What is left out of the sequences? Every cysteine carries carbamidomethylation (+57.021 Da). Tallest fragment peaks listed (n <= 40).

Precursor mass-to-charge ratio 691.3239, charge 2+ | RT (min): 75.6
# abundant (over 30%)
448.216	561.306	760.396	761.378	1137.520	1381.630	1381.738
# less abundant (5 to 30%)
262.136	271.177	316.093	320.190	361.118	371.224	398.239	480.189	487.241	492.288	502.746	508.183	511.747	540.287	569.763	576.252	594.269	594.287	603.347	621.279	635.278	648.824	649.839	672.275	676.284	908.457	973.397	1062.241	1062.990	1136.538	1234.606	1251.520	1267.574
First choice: LMDNFAQ[Deamidated]LWDK, 95%
Modifications: deamidation on Q7; Molecular formula: C63H92N14O19S; Error: -3.7 ppm; Bonds covered: 7 of 10; Protein: Starch-binding associating with outer membrane (SAMN05444388_101373, A0A1M5GES7); Location: 257-267; Species: Flavobacterium johnsoniae; Neutral mass: 1380.633 Da; Residues whose order the peaks leave open: L1-M2, A6-Q7, D10-K11
Annotation: 1137.52 y9; 761.38 y6; 561.31 y4; 448.22 y3; 621.28 b5; 1251.52 y10-NH3; 262.14 y2; 502.75 y8-H2O++; 908.46 y7; 361.12 int(MDN); 508.18 int(MDNF); 511.75 y8++

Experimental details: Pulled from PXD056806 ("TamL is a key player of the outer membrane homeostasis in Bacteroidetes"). Species of origin: Flavobacterium johnsoniae. Outer membrane or OMV proteins digested by FASP with trypsin; nanoLC (C18 Aurora 25 cm, 60 min gradient) on timsTOF Pro with DDA-PASEF. Experimental condition: medium: CYE medium. Digest: trypsin. MS/MS acquired on timsTOF Pro.